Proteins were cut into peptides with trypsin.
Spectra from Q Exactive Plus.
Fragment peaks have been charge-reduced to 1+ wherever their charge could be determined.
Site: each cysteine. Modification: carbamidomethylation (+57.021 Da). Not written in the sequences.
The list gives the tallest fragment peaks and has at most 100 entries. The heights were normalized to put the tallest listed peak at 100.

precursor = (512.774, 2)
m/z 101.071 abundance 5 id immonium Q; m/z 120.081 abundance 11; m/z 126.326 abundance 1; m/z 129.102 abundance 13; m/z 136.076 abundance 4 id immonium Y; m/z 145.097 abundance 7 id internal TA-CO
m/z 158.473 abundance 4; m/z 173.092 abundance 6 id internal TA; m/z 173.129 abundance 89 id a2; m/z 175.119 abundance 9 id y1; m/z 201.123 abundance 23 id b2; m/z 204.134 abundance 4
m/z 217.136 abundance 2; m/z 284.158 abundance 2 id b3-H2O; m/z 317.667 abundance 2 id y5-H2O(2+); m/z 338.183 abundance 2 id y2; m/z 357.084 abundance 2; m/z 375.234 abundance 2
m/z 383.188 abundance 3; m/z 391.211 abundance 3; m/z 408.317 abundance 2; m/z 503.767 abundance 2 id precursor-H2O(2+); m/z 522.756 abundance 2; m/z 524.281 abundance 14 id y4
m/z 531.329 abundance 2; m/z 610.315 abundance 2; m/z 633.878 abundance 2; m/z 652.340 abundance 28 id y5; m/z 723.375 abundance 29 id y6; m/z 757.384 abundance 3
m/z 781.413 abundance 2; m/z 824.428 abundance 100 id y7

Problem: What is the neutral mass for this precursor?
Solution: The calculation (m/z − 1.00728) × 2 returns 1023.533 Da.

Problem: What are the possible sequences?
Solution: SITAQSVYR
Reliability: 99%

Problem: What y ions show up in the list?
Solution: y1, y2, y4, y5, y6 and y7.